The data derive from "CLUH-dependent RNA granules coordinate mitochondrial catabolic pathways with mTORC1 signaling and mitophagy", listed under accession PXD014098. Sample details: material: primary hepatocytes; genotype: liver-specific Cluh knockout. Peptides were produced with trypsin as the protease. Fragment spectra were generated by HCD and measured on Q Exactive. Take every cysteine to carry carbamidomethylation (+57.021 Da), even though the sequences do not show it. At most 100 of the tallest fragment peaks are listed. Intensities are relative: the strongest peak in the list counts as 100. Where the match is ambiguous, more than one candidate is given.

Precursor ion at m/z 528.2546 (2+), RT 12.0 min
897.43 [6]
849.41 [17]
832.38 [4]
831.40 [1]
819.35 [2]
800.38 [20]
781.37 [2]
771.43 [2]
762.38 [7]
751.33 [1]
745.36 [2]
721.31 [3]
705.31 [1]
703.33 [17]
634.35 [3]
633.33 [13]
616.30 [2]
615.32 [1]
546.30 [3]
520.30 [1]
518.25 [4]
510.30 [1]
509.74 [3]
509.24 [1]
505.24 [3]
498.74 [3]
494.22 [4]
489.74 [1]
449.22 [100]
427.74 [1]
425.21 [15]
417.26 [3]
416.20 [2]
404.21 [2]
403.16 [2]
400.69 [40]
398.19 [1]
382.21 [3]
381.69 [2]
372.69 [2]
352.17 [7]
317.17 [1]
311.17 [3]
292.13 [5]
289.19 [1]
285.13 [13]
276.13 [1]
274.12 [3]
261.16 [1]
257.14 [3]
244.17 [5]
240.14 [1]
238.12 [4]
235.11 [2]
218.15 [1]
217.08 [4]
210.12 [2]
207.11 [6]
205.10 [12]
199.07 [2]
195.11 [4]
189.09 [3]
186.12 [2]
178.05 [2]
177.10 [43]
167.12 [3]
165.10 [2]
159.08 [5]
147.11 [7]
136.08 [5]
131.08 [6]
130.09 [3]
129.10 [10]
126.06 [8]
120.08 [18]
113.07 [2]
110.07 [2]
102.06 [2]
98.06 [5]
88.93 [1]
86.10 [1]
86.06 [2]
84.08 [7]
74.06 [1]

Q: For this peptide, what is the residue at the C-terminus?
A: K (lysine).

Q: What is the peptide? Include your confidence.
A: GTPPPSDQEK [0.99]

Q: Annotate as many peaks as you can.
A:
74.06	imm T
84.08	imm K-NH3
102.06	imm E
129.10	y1-H2O
130.09	y1-NH3
131.08	a2
147.11	y1
159.08	b2
167.12	internal PP-CO
195.11	internal PP
238.12	b3-H2O
352.17	y6++
400.69	y7++
404.21	y3
449.22	y8++
494.22	internal PPPSD
703.33	y6
800.38	y7
897.43	y8

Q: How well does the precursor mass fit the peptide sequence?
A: The calculated value is m/z 528.2538, and the resulting error is +1.5 ppm.

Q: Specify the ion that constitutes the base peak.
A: Ion: y8++. m/z: 449.22. Corresponds to the last 8 residues (PPPSDQEK), charge 2+.

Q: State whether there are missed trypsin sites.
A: Zero.

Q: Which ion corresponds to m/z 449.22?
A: The annotation at m/z 449.22 is y8++, which stands for the last 8 residues (PPPSDQEK), charge 2+.